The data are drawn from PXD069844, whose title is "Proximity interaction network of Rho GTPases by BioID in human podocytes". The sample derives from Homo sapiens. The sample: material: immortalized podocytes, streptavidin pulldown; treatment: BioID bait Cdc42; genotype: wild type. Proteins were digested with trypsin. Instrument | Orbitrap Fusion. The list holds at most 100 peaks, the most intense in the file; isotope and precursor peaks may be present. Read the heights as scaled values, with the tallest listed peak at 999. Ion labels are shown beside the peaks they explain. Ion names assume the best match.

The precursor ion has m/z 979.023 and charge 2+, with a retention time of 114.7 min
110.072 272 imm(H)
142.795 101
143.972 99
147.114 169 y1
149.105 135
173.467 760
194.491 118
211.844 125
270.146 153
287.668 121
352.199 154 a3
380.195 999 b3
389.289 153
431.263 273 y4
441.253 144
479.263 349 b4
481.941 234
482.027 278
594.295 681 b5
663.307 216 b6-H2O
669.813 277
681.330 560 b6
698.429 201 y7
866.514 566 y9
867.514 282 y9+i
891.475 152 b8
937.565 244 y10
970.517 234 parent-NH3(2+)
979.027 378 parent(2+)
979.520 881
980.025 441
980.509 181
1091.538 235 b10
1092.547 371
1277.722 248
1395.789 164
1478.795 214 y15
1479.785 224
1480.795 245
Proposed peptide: (fo)-LTHVDSPLEAPAGPLGQVK (80%) / LT(fo)HVDSPLEAPAGPLGQVK (5%)
The site of the modification is ambiguous.
Neutral mass: 1956.031 Da